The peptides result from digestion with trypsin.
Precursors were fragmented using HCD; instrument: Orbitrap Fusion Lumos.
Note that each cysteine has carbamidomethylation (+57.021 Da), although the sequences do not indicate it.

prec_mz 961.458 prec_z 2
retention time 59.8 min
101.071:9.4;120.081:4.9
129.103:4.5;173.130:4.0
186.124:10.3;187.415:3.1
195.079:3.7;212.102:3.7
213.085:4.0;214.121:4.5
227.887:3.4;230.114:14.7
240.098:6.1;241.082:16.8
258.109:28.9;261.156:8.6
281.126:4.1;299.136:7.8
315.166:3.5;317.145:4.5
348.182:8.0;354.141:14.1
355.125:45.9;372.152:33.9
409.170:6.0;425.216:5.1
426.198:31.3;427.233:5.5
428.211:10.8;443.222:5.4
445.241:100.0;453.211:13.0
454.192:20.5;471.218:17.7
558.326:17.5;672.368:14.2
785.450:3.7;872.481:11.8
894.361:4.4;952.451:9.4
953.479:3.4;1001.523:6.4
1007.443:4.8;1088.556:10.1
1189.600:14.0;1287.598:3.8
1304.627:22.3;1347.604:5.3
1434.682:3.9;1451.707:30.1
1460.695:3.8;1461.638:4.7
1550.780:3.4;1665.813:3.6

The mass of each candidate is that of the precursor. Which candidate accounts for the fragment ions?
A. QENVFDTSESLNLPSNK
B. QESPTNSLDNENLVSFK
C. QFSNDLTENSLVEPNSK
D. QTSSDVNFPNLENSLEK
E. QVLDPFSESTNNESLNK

(A)
How many b and y ions does each candidate match? 16 for A, 1 for B, 2 for C, 3 for D and 2 for E.

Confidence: very high, 99%
Peaks accounted for:
y4 445.241
b3-NH3 355.125
b3 372.152
y13 1451.707
b2 258.109
y12 1304.627
b4-NH3 454.192
b4 471.218
y5 558.326
b2-NH3 241.082
a2 230.114
y6 672.368
b3-H2O 354.141
y11 1189.600
b4-H2O 453.211
y8 872.481
y4-NH3 428.211
NV-CO internal 186.124
y10 1088.556
parent-H2O++ 952.451
a1 101.071
y2 261.156
y3 348.182
PSN internal 299.136
y9 1001.523
b2-H2O 240.098
y4-H2O 427.233
a4 443.222
imm F 120.081
y1-H2O 129.103
NV internal 214.121
PSN-H2O internal 281.126
y13-NH3 1434.682
y12-NH3 1287.598
y7 785.450
SLN internal 315.166
y14 1550.780